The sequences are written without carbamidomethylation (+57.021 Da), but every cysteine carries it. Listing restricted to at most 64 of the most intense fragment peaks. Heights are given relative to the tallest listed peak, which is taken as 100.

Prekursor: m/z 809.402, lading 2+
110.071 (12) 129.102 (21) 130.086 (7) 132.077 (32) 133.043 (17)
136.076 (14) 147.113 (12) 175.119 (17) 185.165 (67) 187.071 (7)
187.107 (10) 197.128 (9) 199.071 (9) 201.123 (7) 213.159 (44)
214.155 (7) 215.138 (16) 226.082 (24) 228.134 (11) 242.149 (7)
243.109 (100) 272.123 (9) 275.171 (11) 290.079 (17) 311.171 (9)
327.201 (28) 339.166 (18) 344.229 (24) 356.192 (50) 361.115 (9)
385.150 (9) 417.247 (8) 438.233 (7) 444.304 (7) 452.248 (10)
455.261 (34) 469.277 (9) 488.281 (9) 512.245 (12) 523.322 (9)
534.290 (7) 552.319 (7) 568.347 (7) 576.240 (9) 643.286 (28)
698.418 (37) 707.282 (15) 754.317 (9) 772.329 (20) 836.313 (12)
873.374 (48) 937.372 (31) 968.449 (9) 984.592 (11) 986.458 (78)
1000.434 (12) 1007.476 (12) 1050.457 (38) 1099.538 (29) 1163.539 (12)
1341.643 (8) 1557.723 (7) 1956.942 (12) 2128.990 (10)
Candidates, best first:
1. VINQILTEMD(-h2o)GM(ox)GAK [85%]
Mods: dehydration on D10 and oxidation on M12 | Explained intensity: 52% | Bond coverage: 9 of 14 | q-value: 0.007
Peak identities:
110.071 (12)[none] 129.102 (21)[y1-H2O] 130.086 (7)[y1-NH3] 132.077 (32)[none] 133.043 (17)[none]
136.076 (14)[none] 147.113 (12)[y1] 175.119 (17)[none] 185.165 (67)[a2] 187.071 (7)[none]
187.107 (10)[none] 197.128 (9)[none] 199.071 (9)[none] 201.123 (7)[y2-NH3] 213.159 (44)[b2]
214.155 (7)[none] 215.138 (16)[none] 226.082 (24)[none] 228.134 (11)[none] 242.149 (7)[none]
243.109 (100)[none] 272.123 (9)[none] 275.171 (11)[y3] 290.079 (17)[none] 311.171 (9)[none]
327.201 (28)[b3] 339.166 (18)[none] 344.229 (24)[none] 356.192 (50)[int. INQ] 361.115 (9)[none]
385.150 (9)[none] 417.247 (8)[none] 438.233 (7)[b4-NH3] 444.304 (7)[none] 452.248 (10)[none]
455.261 (34)[b4] 469.277 (9)[int. INQI] 488.281 (9)[none] 512.245 (12)[y6-CH4SO] 523.322 (9)[none]
534.290 (7)[none] 552.319 (7)[none] 568.347 (7)[b5] 576.240 (9)[y6] 643.286 (28)[y7-CH4SO]
698.418 (37)[none] 707.282 (15)[y7] 754.317 (9)[none] 772.329 (20)[y8-CH4SO] 836.313 (12)[none]
873.374 (48)[y9-CH4SO] 937.372 (31)[y9] 968.449 (9)[none] 984.592 (11)[none] 986.458 (78)[y10-CH4SO]
1000.434 (12)[none] 1007.476 (12)[none] 1050.457 (38)[y10] 1099.538 (29)[y11-CH4SO] 1163.539 (12)[y11]
1341.643 (8)[y13-CH4SO] 1557.723 (7)[none] 1956.942 (12)[none] 2128.990 (10)[none]

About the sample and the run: Species in the dataset: Spodoptera frugiperda and Trichoplusia ni. The sample: strain: Sf21; material: cells; extract: tryptic peptides, high pH reversed-phase prefractionated; method: MaxQuant Andromeda peak list, HCD FTMS. Protease for the digest: trypsin. Fragment m/z values are singly charged equivalents where a charge could be assigned, and as recorded otherwise.